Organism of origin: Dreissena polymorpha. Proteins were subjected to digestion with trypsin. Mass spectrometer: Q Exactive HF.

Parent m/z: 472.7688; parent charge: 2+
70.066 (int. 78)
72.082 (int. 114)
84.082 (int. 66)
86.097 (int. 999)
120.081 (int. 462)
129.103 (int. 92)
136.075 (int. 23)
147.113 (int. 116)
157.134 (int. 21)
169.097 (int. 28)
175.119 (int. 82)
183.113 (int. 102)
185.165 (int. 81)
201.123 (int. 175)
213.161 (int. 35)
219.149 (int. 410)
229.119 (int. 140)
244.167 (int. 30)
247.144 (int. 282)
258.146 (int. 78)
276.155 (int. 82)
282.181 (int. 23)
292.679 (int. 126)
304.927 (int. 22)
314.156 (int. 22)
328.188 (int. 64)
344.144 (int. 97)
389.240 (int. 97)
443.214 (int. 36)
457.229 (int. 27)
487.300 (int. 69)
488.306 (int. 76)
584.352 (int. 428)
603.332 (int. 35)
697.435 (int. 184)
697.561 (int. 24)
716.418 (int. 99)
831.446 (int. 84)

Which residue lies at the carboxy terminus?
K = lysine.

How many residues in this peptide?
8 residues.

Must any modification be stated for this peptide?
No.

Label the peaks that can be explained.
147.113 = y1, 276.155 = y2, 389.240 = y3, 488.306 = y4, 603.332 = y5, 716.418 = y6, 831.446 = y7, 229.119 = b2, 457.229 = b4, 129.103 = y1-H2O, 258.146 = y2-H2O, 201.123 = a2, 185.165 = VL-CO internal, 213.161 = VL internal, 328.188 = LDV internal, 344.144 = DLD internal, 443.214 = DLDV internal, 72.082 = immonium V, 84.082 = immonium K-NH3, 86.097 = immonium L/I

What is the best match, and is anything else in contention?
LDLDVLEK (confident, 99%)